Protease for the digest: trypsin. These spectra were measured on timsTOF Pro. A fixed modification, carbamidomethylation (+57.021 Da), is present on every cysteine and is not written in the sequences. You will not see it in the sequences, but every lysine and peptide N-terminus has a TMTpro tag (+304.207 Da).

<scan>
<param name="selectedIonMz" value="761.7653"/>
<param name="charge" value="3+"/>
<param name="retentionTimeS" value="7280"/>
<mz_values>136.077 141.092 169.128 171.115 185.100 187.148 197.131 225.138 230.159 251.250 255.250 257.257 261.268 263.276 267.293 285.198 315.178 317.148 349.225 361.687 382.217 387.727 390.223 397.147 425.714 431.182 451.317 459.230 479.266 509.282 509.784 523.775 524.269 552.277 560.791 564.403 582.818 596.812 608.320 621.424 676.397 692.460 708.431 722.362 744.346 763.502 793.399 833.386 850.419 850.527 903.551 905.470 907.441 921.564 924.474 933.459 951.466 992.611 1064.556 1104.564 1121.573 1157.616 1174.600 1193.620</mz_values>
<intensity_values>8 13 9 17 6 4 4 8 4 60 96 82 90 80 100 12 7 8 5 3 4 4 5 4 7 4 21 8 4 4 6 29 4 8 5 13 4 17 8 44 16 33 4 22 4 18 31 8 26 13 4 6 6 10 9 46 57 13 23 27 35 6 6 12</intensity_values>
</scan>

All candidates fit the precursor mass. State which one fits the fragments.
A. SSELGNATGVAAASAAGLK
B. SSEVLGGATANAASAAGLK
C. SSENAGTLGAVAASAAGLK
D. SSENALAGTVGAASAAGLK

SSENAGTLGAVAASAAGLK, labeled C. The counts of b and y ions that match are 11 for A, 9 for B, 15 for C and 11 for D.

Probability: 99%
Identified fragments:
451.317	y1 +K
564.403	y2 +L
621.424	y3 +G
692.460	y4 +A
763.502	y5 +A
850.527	y6 +S
921.564	y7 +A
992.611	y8 +A
608.320	b3 +SSE
722.362	b4 +N
793.399	b5 +A
850.419	b6 +G
951.466	b7 +T
1064.556	b8 +L
1121.573	b9 +G
903.551	y7-H2O
708.431	y13-H2O++
833.386	b6-NH3
933.459	b7-H2O
1174.600	b10-H2O